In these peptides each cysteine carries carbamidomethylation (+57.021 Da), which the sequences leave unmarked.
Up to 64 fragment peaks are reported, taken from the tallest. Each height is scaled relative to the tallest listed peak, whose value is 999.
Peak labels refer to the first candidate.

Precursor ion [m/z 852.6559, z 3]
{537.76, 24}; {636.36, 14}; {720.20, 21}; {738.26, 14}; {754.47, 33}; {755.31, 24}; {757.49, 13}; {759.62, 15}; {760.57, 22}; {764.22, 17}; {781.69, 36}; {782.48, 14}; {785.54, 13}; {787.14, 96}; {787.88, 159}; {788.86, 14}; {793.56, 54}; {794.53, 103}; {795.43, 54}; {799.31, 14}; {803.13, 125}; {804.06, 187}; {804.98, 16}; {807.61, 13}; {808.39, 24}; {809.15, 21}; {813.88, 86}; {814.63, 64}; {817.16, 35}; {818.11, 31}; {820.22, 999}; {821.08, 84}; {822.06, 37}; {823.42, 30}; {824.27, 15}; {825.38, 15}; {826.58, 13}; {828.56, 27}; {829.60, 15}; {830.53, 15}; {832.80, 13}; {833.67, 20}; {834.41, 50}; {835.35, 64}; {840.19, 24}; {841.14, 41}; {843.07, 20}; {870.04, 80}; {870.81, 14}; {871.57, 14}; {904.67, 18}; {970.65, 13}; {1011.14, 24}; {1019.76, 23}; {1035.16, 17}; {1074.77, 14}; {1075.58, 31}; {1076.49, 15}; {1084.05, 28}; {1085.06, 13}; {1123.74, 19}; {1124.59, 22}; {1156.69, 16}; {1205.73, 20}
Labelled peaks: 537.76: y8^2+ | 870.04: y13^2+ | 1011.14: y15^2+ | 823.42: b12^2+ | 804.06: b18^3+ | 1084.05: y17-98^2+ | 720.20: b6-98 | 817.16: b7-98 | 820.22: p-98^3+
Suggested sequence: YQEDS(ph)DPERS(ph)DYEEHQLQK
How sure: fairly confident
Alternative assignments: YQEDS(ph)DPERSDY(ph)EEHQLQK [doubtful]
Molecular formula: C100H148N28O47P2 | Calculated monoisotopic mass: 2554.9527 Da | Explained intensity: 44% | Backbone bonds with an ion: 5 of 18 | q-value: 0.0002 | Source protein: RNA demethylase ALKBH5 (Alkbh5, Q3TSG4) | Organism: Mus musculus | Neutral mass: 2554.946 Da | Order not shown by the fragments: Y1-D4, S5-D6, P7-D11, E13-Q18

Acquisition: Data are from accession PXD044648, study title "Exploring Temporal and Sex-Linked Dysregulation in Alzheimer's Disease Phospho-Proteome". Taxonomy: Mus musculus. Experimental condition: material: hippocampus; time: 9 months of age; extract: TiO2-enriched phosphopeptides. Digestion protease: trypsin. Recorded with CID fragmentation (instrument: LTQ Orbitrap Elite). MS2 resolution: low (0.5 m/z tolerance).